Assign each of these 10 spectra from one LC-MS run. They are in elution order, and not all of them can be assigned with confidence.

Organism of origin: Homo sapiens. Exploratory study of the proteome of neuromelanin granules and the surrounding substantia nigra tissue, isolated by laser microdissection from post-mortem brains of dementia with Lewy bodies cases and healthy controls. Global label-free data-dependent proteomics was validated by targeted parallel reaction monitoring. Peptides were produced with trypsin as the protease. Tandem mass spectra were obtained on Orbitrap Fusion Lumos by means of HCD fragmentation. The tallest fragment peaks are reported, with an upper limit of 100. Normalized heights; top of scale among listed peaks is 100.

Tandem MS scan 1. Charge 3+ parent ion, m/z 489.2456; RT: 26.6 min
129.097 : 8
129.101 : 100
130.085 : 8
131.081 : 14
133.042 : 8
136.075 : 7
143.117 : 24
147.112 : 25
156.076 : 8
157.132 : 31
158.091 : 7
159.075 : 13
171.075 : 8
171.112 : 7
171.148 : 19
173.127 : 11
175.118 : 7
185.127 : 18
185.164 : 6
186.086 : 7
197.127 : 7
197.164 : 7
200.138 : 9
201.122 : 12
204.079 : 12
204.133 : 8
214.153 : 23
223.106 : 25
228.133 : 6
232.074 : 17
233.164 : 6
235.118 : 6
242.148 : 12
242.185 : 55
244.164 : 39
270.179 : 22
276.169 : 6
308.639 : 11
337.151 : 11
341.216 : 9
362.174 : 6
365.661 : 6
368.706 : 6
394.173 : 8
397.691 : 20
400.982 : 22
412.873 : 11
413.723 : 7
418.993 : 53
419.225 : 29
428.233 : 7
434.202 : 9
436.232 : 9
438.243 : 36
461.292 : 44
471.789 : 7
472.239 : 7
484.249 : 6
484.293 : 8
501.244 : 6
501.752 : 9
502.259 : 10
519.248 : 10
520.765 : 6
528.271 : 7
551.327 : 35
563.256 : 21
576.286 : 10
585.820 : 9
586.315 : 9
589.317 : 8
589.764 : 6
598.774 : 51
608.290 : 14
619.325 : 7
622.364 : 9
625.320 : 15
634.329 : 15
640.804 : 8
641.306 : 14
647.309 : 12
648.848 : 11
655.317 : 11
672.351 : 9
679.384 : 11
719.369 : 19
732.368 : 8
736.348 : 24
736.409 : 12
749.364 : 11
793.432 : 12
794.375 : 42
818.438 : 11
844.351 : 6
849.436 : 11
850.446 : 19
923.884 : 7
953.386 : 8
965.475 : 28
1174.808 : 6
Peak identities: [(147.112, "y1 +K"), (244.164, "y2 +P"), (438.243, "y4 +GH"), (551.327, "y5 +L"), (276.169, "y5^2"), (622.364, "y6 +A"), (679.384, "y7 +G"), (736.409, "y8 +G"), (368.706, "y8^2"), (793.432, "y9 +G"), (850.446, "y10 +G"), (965.475, "y11 +D"), (563.256, "y12^2 +C[Carbamidomethyl]"), (598.774, "y13^2 +A"), (655.317, "y14^2 +I"), (270.179, "b2 +[Carbamidomethyl]-VI"), (341.216, "b3 +A"), (501.244, "b4 +C[Carbamidomethyl]"), (844.351, "b9"), (130.085, "y1-NH3"), (589.764, "y13-H2O^2"), (129.101, "a1"), (242.185, "a2"), (186.086, "int. GGA"), (242.148, "int. GAL"), (133.042, "imm(C(cam))")]
Plausible peptides:
1) [Carbamidomethyl]-VIAC[Carbamidomethyl]DGGGGALGHPK (0.80)

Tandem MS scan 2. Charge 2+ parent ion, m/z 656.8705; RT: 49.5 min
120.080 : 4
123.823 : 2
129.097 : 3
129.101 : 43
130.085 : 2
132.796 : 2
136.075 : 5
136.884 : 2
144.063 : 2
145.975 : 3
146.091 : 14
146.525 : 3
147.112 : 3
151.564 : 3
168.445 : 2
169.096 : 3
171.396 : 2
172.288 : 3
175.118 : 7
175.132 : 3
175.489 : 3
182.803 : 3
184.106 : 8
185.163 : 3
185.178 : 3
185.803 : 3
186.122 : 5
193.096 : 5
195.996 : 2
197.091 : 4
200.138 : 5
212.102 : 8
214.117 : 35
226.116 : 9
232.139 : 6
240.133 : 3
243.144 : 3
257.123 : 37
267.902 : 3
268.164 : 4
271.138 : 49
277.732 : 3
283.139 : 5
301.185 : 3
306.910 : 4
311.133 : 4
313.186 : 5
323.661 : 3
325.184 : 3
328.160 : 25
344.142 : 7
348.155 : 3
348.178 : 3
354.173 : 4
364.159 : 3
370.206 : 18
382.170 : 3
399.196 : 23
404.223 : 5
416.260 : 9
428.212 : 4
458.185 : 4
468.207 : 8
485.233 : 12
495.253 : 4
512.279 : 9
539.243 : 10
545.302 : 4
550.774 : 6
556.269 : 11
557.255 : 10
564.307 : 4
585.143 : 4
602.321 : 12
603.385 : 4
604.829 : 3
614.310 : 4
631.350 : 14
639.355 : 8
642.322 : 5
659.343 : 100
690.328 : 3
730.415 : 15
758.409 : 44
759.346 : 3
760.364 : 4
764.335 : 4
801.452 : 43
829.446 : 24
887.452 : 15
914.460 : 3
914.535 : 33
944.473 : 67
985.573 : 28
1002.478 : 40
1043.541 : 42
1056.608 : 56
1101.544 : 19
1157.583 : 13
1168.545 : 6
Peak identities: [(175.118, "y1 +R"), (404.223, "y4 +SAA"), (631.350, "y6 +NI"), (730.415, "y7 +V"), (801.452, "y8 +A"), (914.535, "y9 +L"), (985.573, "y10 +A"), (1056.608, "y11 +A"), (257.123, "b2 +[Carbamidomethyl]-AQ"), (328.160, "b3 +A"), (399.196, "b4 +A"), (512.279, "b5 +L"), (311.133, "b3-NH3"), (382.170, "b4-NH3"), (495.253, "b5-NH3"), (271.138, "int. QAA")]
Plausible peptides:
1) [Carbamidomethyl]-AQAALAVNISAAR (0.60)

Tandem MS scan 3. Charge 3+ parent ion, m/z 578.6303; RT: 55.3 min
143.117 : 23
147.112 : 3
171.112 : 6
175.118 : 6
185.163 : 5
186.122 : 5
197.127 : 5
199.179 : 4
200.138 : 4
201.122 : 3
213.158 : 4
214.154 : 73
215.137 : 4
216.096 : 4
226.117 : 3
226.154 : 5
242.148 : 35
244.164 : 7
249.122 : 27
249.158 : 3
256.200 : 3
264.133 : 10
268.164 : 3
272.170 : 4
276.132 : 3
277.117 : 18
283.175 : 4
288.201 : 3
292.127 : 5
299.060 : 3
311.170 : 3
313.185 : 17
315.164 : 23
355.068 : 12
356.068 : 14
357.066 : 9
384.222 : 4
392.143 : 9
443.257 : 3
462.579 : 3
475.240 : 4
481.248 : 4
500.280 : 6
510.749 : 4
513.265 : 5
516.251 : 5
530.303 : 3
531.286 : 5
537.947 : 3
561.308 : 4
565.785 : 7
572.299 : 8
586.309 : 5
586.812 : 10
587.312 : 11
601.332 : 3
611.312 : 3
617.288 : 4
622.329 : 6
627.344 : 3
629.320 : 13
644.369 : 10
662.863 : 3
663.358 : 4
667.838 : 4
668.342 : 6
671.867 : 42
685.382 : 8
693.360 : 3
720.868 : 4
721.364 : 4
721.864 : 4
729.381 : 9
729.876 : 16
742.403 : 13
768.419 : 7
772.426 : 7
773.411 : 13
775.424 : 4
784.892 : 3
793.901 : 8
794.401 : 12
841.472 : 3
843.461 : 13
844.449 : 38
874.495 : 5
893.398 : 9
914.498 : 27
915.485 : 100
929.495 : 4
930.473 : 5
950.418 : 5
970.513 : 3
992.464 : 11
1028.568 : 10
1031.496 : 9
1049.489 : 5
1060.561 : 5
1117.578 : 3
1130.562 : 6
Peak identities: [(315.164, "y3 +PQA"), (500.280, "y4 +K[Carbamidomethyl]"), (629.320, "y5 +E"), (742.403, "y6 +I"), (841.472, "y7 +V"), (970.513, "y8 +E"), (1117.578, "y9 +F"), (671.867, "y11^2 +PK"), (729.381, "y12^2 +D"), (793.901, "y13^2 +E"), (277.117, "b2 +FE"), (392.143, "b3 +D"), (617.288, "b5 +PK"), (893.398, "b7 +FE"), (992.464, "b8 +V"), (611.312, "y5-H2O"), (662.863, "y11-H2O^2"), (663.358, "y11-NH3^2"), (720.868, "y12-NH3^2"), (784.892, "y13-H2O^2"), (249.122, "a2"), (601.332, "int. PKFEV"), (721.364, "y12-NH3^2 M+1"), (721.864, "y12-NH3^2 M+2"), (794.401, "y13^2 M+1")]
Plausible peptides:
1) FEDPKFEVIEK[Carbamidomethyl]PQA (0.55)
2) FEDPKFEVIE[Carbamidomethyl]KPQA (0.15)
The fragments leave the site open.

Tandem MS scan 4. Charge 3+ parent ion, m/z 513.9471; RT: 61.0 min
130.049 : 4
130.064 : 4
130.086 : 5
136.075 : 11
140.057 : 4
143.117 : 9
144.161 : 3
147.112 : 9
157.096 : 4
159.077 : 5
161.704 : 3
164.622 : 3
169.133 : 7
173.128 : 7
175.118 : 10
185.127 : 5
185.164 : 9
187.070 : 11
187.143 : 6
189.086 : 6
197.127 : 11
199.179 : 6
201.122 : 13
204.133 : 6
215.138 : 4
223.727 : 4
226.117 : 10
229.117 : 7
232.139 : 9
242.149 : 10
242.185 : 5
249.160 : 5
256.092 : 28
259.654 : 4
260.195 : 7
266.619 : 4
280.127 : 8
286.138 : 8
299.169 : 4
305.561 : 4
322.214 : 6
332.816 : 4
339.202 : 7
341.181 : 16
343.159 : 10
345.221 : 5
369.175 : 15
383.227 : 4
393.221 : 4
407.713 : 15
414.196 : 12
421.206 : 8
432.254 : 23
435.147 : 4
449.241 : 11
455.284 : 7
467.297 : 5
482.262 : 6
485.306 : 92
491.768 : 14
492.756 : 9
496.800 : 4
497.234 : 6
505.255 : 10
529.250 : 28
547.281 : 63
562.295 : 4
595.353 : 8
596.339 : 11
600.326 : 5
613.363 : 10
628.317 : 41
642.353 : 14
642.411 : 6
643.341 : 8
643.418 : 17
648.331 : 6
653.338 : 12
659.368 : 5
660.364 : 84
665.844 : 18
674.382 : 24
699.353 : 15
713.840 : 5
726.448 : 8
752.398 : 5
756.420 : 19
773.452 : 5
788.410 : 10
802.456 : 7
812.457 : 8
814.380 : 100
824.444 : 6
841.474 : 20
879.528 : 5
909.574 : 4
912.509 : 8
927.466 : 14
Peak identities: [(147.112, "y1 +K"), (260.195, "y2 +L"), (485.306, "y4 +PQ"), (613.363, "y5 +Q"), (726.448, "y6 +L"), (841.474, "y7 +D"), (912.509, "y8 +A"), (529.250, "b3 +[Carbamidomethyl]-RWE"), (628.317, "b4 +V"), (699.353, "b5 +A"), (814.380, "b6 +D"), (927.466, "b7 +L"), (130.086, "y1-NH3"), (242.185, "y2-H2O"), (467.297, "y4-H2O"), (596.339, "y5-NH3"), (824.444, "y7-NH3"), (562.295, "y10-NH3^2"), (600.326, "a4"), (286.138, "int. VAD"), (339.202, "int. LQP")]
Plausible peptides:
1) [Carbamidomethyl]-RWEVADLQPQLK (0.65)
2) RWE[Carbamidomethyl]VADLQPQLK (0.05)
The fragments leave the site open.

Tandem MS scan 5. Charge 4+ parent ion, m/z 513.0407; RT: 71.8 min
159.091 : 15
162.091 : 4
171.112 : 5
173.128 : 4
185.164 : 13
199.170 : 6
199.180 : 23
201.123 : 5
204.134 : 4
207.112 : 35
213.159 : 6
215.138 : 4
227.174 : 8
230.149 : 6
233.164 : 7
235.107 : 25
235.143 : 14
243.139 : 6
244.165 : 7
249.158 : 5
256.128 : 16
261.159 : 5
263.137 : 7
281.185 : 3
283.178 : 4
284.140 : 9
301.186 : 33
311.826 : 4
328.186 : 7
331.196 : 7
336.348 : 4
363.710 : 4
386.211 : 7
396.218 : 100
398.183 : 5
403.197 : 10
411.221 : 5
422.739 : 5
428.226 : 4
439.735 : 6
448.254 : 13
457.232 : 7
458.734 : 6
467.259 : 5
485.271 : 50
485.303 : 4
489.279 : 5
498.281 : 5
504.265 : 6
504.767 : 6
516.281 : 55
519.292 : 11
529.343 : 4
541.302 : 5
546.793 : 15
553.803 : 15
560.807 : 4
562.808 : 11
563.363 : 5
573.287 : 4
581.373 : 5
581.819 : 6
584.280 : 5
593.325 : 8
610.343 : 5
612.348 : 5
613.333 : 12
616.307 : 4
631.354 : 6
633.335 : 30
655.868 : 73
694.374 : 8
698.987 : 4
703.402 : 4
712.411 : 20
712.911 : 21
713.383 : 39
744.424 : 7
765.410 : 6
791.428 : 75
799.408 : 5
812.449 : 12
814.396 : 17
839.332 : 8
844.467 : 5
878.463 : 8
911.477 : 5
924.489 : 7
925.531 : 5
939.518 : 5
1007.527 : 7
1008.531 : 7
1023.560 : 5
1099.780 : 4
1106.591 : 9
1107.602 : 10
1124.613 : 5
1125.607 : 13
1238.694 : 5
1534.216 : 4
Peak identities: no ion series assigned
Plausible peptides: no confident match

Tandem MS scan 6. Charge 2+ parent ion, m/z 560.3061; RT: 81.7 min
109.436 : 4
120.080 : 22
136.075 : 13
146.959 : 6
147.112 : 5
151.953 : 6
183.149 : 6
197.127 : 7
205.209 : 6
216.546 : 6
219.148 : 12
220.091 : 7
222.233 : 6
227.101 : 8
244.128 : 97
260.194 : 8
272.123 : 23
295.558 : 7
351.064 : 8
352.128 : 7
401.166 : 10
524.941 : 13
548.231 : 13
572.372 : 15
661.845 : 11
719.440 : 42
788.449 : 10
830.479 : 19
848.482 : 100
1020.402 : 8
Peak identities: [(147.112, "y1 +K"), (260.194, "y2 +L"), (572.372, "y5 +LAQ"), (719.440, "y6 +F"), (848.482, "y7 +E"), (272.123, "b2 +[Carbamidomethyl]-DV"), (401.166, "b3 +E"), (548.231, "b4 +F"), (830.479, "y7-H2O"), (244.128, "a2"), (120.080, "imm(F)")]
Plausible peptides:
1) [Carbamidomethyl]-DVEFLAQLK (0.70)

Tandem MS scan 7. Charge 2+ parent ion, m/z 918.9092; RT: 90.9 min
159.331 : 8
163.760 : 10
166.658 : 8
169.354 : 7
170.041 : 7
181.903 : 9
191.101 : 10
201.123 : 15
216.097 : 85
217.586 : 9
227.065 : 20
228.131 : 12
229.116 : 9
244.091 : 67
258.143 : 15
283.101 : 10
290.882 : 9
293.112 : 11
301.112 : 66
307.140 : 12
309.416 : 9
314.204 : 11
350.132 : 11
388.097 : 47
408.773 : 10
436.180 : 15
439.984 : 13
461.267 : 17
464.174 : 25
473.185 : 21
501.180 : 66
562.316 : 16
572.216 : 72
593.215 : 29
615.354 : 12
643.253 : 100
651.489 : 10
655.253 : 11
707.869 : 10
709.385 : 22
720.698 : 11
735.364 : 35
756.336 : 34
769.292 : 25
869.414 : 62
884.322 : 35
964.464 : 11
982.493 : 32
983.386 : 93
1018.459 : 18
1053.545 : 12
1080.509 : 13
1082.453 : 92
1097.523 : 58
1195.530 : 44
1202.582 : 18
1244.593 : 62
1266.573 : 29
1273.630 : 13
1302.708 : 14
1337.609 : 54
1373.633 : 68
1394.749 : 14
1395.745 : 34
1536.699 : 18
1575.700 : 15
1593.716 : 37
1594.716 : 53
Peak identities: [(461.267, "y4"), (562.316, "y5 +T"), (709.385, "y6 +F"), (869.414, "y7 +C[Carbamidomethyl]"), (982.493, "y8 +I"), (1097.523, "y9 +D"), (1244.593, "y10 +F"), (1373.633, "y11 +E"), (1536.699, "y12 +Y"), (1593.716, "y13 +G"), (244.091, "b2 +[Carbamidomethyl]-DA"), (301.112, "b3 +G"), (464.174, "b4 +Y"), (593.215, "b5 +E"), (258.143, "y2-NH3"), (1575.700, "y13-H2O"), (283.101, "b3-H2O"), (216.097, "a2"), (436.180, "a4"), (350.132, "int. GYE"), (1594.716, "y13 M+1")]
Plausible peptides:
1) [Carbamidomethyl]-DAGYEFDIC[Carbamidomethyl]FTSVQK (0.65)
2) D[Carbamidomethyl]AGYEFDIC[Carbamidomethyl]FTSVQK (0.05)
The fragments leave the site open.

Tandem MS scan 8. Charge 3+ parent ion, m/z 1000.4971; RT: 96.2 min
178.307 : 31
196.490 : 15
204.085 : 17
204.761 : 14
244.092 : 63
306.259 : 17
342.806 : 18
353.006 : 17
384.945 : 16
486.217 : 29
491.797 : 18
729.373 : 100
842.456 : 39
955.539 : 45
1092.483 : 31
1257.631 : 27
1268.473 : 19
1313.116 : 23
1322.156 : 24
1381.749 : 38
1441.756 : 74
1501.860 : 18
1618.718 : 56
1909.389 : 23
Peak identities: [(729.373, "y6"), (842.456, "y7 +L"), (955.539, "y8 +L"), (1381.749, "y12"), (1257.631, "y22^2"), (1322.156, "y23^2 +E"), (244.092, "b2 +[Carbamidomethyl]-AD"), (486.217, "b4 +LE"), (1092.483, "b9"), (1618.718, "b14")]
Plausible peptides:
1) [Carbamidomethyl]-ADLESESFRPNLSDPSELLLPDQIEK (0.35)

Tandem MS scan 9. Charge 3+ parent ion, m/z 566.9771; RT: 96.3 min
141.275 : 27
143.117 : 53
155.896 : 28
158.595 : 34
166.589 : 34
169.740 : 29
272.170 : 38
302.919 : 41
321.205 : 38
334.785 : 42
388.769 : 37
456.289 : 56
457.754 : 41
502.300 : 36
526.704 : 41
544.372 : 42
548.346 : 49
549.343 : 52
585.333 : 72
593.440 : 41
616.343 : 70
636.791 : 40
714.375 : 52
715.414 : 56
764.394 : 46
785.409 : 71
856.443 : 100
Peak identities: [(272.170, "y2 +PR"), (456.289, "y4 +AL"), (585.333, "y5 +E"), (714.375, "y6 +E"), (785.409, "y7 +A"), (856.443, "y8 +A"), (502.300, "b4"), (616.343, "b5 +N"), (715.414, "b6 +V"), (143.117, "a1")]
Plausible peptides:
1) [Carbamidomethyl]-LAFLNVQAAEEALPR (0.70)

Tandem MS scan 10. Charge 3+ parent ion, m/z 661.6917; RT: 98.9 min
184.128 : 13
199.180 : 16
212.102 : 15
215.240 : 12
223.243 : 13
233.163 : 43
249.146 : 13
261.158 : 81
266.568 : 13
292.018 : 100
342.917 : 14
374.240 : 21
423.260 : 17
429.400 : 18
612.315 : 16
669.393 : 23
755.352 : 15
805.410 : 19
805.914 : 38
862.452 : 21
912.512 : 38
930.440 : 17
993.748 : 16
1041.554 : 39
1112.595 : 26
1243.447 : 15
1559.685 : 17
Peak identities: [(423.260, "y3 +YLK"), (669.393, "y5 +VF"), (912.512, "y7 +SK[Formyl]"), (1041.554, "y8 +E"), (1112.595, "y9 +A"), (805.410, "y14^2"), (261.158, "b2 +FL"), (374.240, "b3 +I"), (612.315, "y10-NH3^2"), (233.163, "a2"), (212.102, "int. PN")]
Plausible peptides:
1) FLIPNASQAESK[Formyl]VFYLK (0.85)
Elemental formula: C94H143N21O26 | Calculated mass: 1982.0513 Da | Intensity explained: 49% | Organism: Homo sapiens | Residues whose order the peaks leave open: F1-L2, P4-Q8, S11-K12, V13-F14, Y15-K17